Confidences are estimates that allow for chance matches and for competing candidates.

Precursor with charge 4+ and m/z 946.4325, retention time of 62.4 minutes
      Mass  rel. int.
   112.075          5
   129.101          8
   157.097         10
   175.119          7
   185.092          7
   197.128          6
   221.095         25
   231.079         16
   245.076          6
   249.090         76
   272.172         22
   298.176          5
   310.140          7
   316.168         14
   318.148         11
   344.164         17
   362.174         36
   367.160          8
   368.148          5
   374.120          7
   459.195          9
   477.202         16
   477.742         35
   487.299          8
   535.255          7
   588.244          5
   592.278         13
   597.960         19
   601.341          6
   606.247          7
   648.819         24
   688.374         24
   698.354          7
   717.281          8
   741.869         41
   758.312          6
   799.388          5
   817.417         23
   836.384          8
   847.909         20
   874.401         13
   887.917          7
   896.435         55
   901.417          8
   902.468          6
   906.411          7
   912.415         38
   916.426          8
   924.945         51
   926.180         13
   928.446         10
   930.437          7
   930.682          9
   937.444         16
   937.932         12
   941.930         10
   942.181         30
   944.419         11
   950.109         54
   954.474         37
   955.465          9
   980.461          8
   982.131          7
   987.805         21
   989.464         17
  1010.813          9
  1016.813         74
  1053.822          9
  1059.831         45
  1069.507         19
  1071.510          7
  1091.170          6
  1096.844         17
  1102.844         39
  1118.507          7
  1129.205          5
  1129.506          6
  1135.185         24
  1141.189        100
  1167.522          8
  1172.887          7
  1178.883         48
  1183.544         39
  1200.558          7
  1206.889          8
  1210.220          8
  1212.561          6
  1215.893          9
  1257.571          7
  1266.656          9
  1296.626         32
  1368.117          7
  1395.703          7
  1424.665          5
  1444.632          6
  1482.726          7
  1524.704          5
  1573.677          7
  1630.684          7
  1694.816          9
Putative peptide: M(ox)TIDEESLLNNRDEEEGPPDSVLNDHESNSKPR
Chance of being right: 99%
Monoisotopic mass: 3781.6973 Da
Error: +0.9 ppm
Explained intensity: 81%
Backbone bonds with an ion: 29 of 32
Protein: Sulfoquinovosyl transferase sqd2 (KIW84_076735, A0A9D4VZ11)
Measured neutral mass: 3781.701 Da
Order not shown by the fragments: R12-D13, S30-K31
Peak labels: 175.119 (y1), 185.092 (b2-CH4SO), 221.095 (a2), 231.079 (b2-H2O), 245.076 (internal DE), 249.090 (b2), 272.172 (y2), 298.176 (b3-CH4SO), 310.140 (internal PPD), 344.164 (b3-H2O), 362.174 (b3), 367.160 (internal GPPD), 374.120 (internal DEE), 459.195 (b4-H2O), 477.202 (b4), 477.742 (y8++), 487.299 (y4), 535.255 (y9++), 592.278 (y10++), 597.960 (y16+++), 601.341 (y5), 606.247 (b5), 648.819 (y11++), 688.374 (y6), 698.354 (y12++), 717.281 (b6-H2O), 741.869 (y13++), 799.388 (y14++), 817.417 (y7), 836.384 (y22+++), 847.909 (y15++), 874.401 (y23+++), 887.917 (y16-NH3++), 896.435 (y16++), 912.415 (y24+++), 916.426 (y17-NH3++), 924.945 (y17++), 930.437 (parent-CH4SO++++), 930.682 (parent-CH4SO++++ M+1), 937.444 (y8-NH3), 941.930 (parent-H2O++++), 942.181 (parent-NH3++++), 950.109 (y25+++), 954.474 (y8), 980.461 (y18-H2O++), 987.805 (y26+++), 989.464 (y18++), 1016.813 (y27+++), 1059.831 (y28+++), 1069.507 (y9), 1102.844 (y29+++), 1118.507 (y20++), 1141.189 (y30+++), 1167.522 (y21-NH3++), 1178.883 (y31+++), 1183.544 (y10), 1212.561 (y32+++), 1296.626 (y11), 1368.117 (y24++), 1395.703 (y12), 1424.665 (y25++), 1482.726 (y13), 1524.704 (y27++), 1694.816 (y15)

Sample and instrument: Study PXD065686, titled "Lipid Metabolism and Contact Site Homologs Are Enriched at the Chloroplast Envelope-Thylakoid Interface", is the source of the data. Origin (species): Lathyrus oleraceus. Recorded for this sample: material: chloroplast membrane fraction; extract: sucrose gradient membrane fraction, in-gel tryptic digest. enzyme=trypsin. The measurements were made on Orbitrap Eclipse.